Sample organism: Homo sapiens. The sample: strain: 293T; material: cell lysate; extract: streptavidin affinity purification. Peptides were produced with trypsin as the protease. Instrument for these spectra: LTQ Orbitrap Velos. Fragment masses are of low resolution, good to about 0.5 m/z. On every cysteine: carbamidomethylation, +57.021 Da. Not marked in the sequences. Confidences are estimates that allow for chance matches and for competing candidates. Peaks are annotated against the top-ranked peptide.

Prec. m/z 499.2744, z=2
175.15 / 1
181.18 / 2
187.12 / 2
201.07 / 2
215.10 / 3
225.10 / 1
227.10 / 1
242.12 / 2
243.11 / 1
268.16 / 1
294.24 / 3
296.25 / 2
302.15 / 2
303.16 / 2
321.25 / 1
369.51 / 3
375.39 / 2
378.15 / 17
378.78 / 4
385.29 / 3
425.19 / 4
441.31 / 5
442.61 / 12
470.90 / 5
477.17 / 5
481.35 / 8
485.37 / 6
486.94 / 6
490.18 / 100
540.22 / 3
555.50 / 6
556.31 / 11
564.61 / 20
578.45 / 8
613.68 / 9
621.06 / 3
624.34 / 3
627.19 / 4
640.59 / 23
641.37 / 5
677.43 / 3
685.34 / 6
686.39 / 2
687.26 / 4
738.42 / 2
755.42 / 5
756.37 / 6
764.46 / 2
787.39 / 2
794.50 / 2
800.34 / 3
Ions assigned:
ion	m/z
y1	181.18
b2-NH3	225.10
b2	242.12
y2	294.24
b3-NH3	296.25
y6++	378.78
b4-NH3	425.19
y3	441.31
p-H2O++	490.18
b5-NH3	540.22
y4	556.31
y5	685.34
b6-NH3	687.26
y6-H2O	738.42
y6	756.37
b7-NH3	800.34
Shortlist:
1. QLAEDFLR[+6.0201]	99%
Modified residues: a heavy SILAC label on R8
Molecular formula: C38[13C]6H70N12O14
Monoisotopic mass: 996.5336 Da
Precursor mass error: +0.7 ppm
Cleavages seen: 6 of 7
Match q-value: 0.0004
Observed mass: 996.534 Da